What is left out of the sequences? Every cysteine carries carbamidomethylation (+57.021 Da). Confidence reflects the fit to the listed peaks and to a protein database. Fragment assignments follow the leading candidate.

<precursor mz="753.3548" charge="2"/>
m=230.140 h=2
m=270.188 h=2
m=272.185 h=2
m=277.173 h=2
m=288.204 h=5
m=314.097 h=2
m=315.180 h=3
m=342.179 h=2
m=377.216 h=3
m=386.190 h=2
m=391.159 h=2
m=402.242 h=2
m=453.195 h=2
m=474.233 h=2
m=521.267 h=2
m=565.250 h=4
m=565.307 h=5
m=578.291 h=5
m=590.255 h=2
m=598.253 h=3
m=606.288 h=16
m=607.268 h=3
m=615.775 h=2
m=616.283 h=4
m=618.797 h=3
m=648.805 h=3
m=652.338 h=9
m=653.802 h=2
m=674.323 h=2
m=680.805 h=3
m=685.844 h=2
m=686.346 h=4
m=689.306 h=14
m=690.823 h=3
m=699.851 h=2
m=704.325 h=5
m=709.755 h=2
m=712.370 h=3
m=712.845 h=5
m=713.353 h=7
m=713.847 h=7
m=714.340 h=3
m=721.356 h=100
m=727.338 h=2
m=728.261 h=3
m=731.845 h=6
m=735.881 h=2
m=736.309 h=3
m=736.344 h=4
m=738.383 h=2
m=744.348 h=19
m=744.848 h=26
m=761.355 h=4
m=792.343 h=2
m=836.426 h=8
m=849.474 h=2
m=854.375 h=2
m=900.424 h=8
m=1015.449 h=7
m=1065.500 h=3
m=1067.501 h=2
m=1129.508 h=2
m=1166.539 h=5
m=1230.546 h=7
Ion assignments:
| m/z | ion |
|---|---|
| 721.356 | parent-CH4SO 2+ |
| 744.848 | parent-NH3 2+ |
| 744.348 | parent-H2O 2+ |
| 606.288 | b5 |
| 689.306 | y11 2+ |
| 652.338 | y5 |
| 900.424 | y7 |
| 836.426 | y7-CH4SO |
| 1230.546 | y10 |
| 1015.449 | y8 |
| 578.291 | a5 |
| 565.307 | y4 |
| 288.204 | y2 |
| 1166.539 | y10-CH4SO |
| 565.250 | y9 2+ |
| 1065.500 | y9-CH4SO |
| 736.309 | b6-NH3 |
| 377.216 | b3 |
| 607.268 | y10-NH3 2+ |
| 680.805 | y11-NH3 2+ |
| 474.233 | b4-NH3 |
| 854.375 | b7 |
| 402.242 | y3 |
| 1129.508 | y9 |
| 615.775 | y10 2+ |
Suggested sequence: KFTNDM(ox)TSYNLR - toss-up, 50% or KFTNDM(ox)TSYNIR - toss-up, 50%

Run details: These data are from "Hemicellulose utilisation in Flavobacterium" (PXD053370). Sample from Flavobacterium sp. F52. Whole-cell proteomics of Flavobacterium strains grown on xyloglucan versus glucose as sole carbon source to identify the machinery for xyloglucan utilisation. Triplicate cultures were compared by label-free quantification, revealing an induced polysaccharide utilisation locus (XyGUL). Sample details: strain: DSM2064 (UW101); material: whole cells; medium: minimal A medium with xyloglucan. The enzyme used for digestion was trypsin. Instrument | Orbitrap Fusion.